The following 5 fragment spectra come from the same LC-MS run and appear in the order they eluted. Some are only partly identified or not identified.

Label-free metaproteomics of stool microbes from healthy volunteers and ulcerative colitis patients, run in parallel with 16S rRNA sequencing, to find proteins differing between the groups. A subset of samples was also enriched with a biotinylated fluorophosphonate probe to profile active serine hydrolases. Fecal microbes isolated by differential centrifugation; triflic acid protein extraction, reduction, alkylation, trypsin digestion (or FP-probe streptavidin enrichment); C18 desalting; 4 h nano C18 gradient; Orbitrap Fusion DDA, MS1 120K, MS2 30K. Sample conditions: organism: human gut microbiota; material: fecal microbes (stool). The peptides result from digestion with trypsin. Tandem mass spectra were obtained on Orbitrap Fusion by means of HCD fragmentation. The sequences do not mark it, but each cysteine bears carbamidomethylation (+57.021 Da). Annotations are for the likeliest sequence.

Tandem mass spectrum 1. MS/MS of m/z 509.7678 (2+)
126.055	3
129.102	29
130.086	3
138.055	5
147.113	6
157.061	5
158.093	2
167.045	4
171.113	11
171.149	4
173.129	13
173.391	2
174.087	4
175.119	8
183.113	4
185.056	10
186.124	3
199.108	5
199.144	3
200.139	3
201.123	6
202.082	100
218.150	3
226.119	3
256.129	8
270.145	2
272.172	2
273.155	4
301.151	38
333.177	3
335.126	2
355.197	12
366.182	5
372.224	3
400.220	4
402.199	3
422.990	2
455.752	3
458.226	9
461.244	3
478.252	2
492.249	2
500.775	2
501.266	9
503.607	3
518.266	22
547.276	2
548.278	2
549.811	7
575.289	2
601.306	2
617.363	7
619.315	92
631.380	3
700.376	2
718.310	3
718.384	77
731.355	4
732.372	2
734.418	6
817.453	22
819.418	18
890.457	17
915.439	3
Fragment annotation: no ion series assigned
Best candidate: unidentified

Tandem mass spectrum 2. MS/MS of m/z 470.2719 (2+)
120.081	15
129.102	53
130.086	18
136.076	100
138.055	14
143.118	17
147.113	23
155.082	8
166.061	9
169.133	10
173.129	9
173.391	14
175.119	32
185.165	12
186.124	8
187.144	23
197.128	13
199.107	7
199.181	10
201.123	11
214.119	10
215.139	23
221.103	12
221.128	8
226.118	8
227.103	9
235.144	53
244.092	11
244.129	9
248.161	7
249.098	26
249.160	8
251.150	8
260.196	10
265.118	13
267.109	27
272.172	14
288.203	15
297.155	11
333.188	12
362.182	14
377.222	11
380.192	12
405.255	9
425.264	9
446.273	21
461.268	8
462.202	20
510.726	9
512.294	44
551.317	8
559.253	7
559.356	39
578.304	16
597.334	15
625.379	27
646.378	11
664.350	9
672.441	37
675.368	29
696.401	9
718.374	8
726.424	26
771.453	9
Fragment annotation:
- y1, 175.119
- y2, 288.203
- y3, 425.264
- y4, 512.294
- y5, 625.379
- b2, 244.129
- b2-H2O, 226.118
- b2-NH3, 227.103
- b3-H2O, 297.155
- parent-H2O++, 461.268
Best candidate: KDALSHLR, 95%
Modified residues: none | Monoisotopic mass: 938.5298 Da | Mass error: -0.5 ppm | Explained intensity: 16% | Backbone bonds with an ion: 6 of 7
Probable co-eluting peptide: EHILLASR (2+), giving b2 267.109, y3 333.188, b3 380.192, y4 446.273, y5 559.356, y6 672.441

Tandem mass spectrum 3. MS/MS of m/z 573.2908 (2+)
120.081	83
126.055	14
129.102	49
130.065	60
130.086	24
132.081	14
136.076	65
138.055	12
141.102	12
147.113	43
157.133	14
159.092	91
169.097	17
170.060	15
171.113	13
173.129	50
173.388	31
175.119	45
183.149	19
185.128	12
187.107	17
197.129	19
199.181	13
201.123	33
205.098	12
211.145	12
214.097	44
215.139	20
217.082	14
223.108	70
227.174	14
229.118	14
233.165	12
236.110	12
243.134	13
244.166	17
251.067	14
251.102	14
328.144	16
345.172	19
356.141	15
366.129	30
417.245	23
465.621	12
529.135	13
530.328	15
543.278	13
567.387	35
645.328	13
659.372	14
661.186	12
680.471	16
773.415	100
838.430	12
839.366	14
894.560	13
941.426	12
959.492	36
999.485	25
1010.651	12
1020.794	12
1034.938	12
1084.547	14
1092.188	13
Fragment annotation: no ion series assigned
Best candidate: unassigned

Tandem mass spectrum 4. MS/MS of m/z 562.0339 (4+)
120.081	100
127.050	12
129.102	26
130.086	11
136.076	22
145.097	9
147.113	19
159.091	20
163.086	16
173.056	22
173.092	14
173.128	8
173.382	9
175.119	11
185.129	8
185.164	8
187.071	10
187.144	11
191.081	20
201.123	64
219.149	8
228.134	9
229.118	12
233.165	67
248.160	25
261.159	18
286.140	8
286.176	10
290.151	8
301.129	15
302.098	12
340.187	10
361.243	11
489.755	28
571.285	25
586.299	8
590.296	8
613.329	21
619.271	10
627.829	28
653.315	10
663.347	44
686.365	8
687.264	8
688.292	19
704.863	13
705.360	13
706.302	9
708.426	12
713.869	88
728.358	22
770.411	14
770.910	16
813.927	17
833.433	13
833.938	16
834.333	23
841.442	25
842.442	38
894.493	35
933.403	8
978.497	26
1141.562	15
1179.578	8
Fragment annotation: no ion series assigned
Best candidate: unknown

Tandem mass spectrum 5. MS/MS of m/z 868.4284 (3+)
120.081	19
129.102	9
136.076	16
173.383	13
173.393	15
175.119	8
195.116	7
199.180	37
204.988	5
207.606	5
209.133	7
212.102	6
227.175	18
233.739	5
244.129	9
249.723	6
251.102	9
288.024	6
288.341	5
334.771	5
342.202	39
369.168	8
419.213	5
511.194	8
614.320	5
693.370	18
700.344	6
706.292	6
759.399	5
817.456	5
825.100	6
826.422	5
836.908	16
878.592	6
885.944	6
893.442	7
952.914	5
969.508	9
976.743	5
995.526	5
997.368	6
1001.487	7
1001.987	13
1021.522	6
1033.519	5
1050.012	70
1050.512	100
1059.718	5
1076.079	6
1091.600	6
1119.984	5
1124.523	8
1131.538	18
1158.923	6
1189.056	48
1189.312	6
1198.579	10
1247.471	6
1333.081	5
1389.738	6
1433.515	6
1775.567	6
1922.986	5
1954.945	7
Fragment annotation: no ion series assigned
Best candidate: unknown